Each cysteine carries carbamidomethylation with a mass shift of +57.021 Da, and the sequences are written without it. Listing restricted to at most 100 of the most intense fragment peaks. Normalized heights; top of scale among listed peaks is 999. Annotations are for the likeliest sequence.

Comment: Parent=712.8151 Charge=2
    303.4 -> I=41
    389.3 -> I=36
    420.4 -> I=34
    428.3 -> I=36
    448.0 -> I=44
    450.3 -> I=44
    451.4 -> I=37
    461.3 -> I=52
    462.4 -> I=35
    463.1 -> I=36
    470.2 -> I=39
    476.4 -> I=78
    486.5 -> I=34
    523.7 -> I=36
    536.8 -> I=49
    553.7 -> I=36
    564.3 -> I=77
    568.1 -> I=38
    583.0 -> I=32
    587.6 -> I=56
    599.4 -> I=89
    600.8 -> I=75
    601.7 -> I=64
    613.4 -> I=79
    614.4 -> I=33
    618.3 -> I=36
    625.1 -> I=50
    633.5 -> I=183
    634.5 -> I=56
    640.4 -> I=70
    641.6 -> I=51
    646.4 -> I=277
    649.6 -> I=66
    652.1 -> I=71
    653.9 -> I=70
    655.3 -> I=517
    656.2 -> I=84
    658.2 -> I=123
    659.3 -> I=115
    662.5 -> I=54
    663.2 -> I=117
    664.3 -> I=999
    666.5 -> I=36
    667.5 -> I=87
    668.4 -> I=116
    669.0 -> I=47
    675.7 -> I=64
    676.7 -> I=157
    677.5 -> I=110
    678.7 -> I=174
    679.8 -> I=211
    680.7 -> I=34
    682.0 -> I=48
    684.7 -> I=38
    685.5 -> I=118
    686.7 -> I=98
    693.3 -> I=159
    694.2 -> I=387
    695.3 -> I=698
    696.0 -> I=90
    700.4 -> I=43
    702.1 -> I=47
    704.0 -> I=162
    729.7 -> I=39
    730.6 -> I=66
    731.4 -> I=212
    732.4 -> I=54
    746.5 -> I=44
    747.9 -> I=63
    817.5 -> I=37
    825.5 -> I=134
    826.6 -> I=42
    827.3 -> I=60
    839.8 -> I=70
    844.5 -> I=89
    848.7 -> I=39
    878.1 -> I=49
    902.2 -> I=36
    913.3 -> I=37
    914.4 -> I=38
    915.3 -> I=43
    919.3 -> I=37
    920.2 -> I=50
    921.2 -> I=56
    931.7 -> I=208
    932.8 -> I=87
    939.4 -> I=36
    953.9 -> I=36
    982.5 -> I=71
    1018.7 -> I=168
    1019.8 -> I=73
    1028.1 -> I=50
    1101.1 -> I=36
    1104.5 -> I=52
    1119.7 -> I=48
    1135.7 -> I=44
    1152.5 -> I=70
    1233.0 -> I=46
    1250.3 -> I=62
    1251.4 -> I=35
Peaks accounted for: 303.4 is y2; 389.3 is b4-H2O; 450.3 is y3; 476.4 is b5-H2O; 564.3 is y4; 633.5 is y5-H3PO4; 634.5 is y5-H3PO4 13C; 664.3 is parent-H3PO4^2; 668.4 is y11-H2O^2; 677.5 is y11^2; 694.2 is b7; 704.0 is parent-H2O^2; 731.4 is y5; 732.4 is y5 13C; 746.5 is y6-H3PO4; 844.5 is y6; 931.7 is y7; 932.8 is y7 13C; 1018.7 is y8; 1019.8 is y8 13C; 1104.5 is b10-H2O; 1119.7 is y9; 1152.5 is b11-H3PO4
Peptide: ASFTSSLS[Phospho]NFQR - 0.99
Modified residues: phosphorylation on S8
Elemental formula: C58H90N17O23P
Intensity explained: 36%
Cleavages seen: 9 of 11
Residues whose order the peaks leave open: S2-F3, Q11-R12

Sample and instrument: Sample from Arabidopsis thaliana. Experimental condition: strain: Columbia-0; genotype: wild type; time: 10 d growth, 5 min treatment; medium: modified Murashige and Skoog liquid medium with 1% sucrose; extract: soluble fraction, phosphopeptides enriched by TiO2; fraction: SCX fraction 5. Data were collected on LTQ Orbitrap. Fragment masses are of low resolution, good to about 0.5 m/z.